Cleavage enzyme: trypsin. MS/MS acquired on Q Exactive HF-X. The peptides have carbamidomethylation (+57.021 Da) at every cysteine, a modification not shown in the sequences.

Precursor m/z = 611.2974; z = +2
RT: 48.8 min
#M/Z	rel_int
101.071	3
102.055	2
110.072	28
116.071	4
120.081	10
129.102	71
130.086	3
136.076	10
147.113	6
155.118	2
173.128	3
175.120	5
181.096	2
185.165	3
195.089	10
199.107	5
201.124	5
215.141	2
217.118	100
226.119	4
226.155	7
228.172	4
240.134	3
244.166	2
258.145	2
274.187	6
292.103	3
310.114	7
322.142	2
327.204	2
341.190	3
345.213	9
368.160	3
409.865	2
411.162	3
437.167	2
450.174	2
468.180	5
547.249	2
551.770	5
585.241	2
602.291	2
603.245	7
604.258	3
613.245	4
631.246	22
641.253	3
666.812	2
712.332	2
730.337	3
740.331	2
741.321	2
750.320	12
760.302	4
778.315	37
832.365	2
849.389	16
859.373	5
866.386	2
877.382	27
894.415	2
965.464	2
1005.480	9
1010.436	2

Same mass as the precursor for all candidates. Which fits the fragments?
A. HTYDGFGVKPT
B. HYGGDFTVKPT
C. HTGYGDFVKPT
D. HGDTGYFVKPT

Pick D, HGDTGYFVKPT. How many b and y ions does each candidate match? 6 for A, 6 for B, 7 for C and 11 for D.

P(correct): 99%
Annotated peaks: 217.118 = y2+, 345.213 = y3+, 195.089 = b2+, 310.114 = b3+, 411.162 = b4+, 468.180 = b5+, 631.246 = b6+, 778.315 = b7+, 877.382 = b8+, 1005.480 = b9+, 551.770 = b10++, 102.055 = y1-H2O+, 199.107 = y2-H2O+, 327.204 = y3-H2O+, 292.103 = b3-H2O+, 450.174 = b5-H2O+, 760.302 = b7-H2O+, 859.373 = b8-H2O+, 750.320 = a7+, 849.389 = a8+, 602.291 = p-H2O++, 226.155 = internal KP, 228.172 = internal VK, 322.142 = internal TGY, 368.160 = internal GYF, 437.167 = internal DTGY, 110.072 = immonium H, 120.081 = immonium F, 136.076 = immonium Y